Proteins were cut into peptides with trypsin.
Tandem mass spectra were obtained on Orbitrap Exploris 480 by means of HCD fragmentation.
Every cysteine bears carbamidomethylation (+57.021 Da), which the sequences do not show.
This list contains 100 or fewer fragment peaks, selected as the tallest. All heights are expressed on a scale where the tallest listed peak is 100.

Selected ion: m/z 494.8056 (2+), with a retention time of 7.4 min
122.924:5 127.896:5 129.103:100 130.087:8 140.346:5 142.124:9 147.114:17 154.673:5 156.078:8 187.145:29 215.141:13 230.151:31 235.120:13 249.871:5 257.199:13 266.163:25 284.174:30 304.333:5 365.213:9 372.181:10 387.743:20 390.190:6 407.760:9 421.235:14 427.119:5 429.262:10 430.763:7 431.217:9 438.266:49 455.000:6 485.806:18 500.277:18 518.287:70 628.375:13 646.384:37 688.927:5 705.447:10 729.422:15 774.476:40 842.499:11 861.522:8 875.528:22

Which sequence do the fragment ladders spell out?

At charge 2+, a precursor m/z of 494.8056 gives a neutral mass of 987.597 Da.

Take water plus a proton (19.018) as the start and read the y series from the C-terminus:
y1 147.114: +128.096 = K
y2 284.174: +137.060 = H
y3 421.235: +137.061 = H
y4 518.287: +97.052 = P
y5 646.384: +128.097 = K
y6 774.476: +128.092 = K
y7 875.528: +101.052 = T
Gap between the last y ion and the whole peptide (MH+): 113.08 = L/I

b ions, from the N-terminus, starting at a proton (1.007):
b2 215.141: +214.134 = tentatively L/I + T, order unknown
b? 705.447: +490.306 = a gap of unknown composition
b? 842.499: +137.052 = H
From: last b ion; to: whole peptide (MH+ - H2O); difference: 128.09 = K

Result: ITKKPHHK, 987.598 Da (calculated). The ladders do not distinguish L from I.

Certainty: 0.99
Fragment assignments: y1 147.114, y2 284.174, y3 421.235, y4 518.287, y5 646.384, y6 774.476, y6^2 387.743, y7 875.528, y7^2 438.266, b2 215.141, b6 705.447, b7 842.499, y1-18 129.103, y1-17 130.087, y2-18 266.163, y4-18 500.277, y7-18^2 429.262, a2 187.145, p-18^2 485.806, internal TK 230.151, internal PH 235.120, internal KK 257.199, internal PHH 372.181